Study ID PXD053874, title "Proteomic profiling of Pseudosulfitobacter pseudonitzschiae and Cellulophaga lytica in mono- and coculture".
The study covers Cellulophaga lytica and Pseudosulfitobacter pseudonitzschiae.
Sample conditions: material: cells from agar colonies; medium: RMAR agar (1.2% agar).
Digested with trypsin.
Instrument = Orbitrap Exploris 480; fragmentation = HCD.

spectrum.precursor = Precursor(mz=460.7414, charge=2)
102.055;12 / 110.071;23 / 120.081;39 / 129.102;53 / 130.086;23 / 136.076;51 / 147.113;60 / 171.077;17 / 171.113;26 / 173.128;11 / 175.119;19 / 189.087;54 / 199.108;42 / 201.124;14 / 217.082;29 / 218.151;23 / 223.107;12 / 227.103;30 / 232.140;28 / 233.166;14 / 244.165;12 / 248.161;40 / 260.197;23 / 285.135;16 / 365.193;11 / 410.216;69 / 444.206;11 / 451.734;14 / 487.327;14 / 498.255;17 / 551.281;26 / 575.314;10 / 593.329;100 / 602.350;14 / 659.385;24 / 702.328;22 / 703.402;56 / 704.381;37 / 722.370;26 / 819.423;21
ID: TPEPTFTK (confidence 0.99)
Formula: C42H65N9O14; Error: +3.4 ppm; Intensity explained: 49%; Cleavages seen: 5 of 7; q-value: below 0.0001; Protein: DUF192 domain-containing protein (Celly_2298, F0RGC7); Position in protein: 31-38; Species: Cellulophaga lytica; Stretches of unproven order: P4-F6
Ion assignments: 593.329 y(5), 410.216 y(7)^2, 147.113 y(1), 129.102 y(1)-H2O, 199.108 b(2), 248.161 y(2), 120.081 imm. F, 227.103 int(PE), 722.370 y(6), 171.113 a(2), 130.086 y(1)-NH3, 819.423 y(7), 451.734 prec-H2O^2, 102.055 imm. E, 575.314 y(5)-H2O